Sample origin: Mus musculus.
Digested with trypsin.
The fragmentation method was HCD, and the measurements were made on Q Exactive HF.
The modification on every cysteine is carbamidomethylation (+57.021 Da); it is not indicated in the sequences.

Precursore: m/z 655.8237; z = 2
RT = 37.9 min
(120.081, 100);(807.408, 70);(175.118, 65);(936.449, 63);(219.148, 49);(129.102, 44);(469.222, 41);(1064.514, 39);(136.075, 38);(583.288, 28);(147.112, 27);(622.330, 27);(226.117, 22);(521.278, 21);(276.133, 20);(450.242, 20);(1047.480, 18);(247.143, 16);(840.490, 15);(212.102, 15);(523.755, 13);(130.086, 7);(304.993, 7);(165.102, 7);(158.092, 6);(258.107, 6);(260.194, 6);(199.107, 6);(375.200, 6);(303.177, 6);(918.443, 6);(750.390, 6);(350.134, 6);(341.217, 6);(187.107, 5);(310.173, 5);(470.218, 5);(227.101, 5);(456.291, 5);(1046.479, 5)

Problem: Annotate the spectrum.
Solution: 175.118 -> y1, 303.177 -> y2, 450.242 -> y3, 521.278 -> y4, 622.330 -> y5, 750.390 -> y6, 807.408 -> y7, 936.449 -> y8, 1064.514 -> y9, 247.143 -> b2, 375.200 -> b3, 158.092 -> y1-NH3, 918.443 -> y8-H2O, 1047.480 -> y9-NH3, 523.755 -> y9-H2O 2+, 219.148 -> a2, 258.107 -> QE internal, 276.133 -> FQ internal, 120.081 -> immonium F

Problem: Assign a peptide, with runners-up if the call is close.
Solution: VFQEGQTAFQR
Match probability: 99%

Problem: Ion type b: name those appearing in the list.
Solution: b2 and b3.

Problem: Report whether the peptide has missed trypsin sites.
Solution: Missed sites: 0.

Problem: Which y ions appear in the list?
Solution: y1, y2, y3, y4, y5, y6, y7, y8 and y9.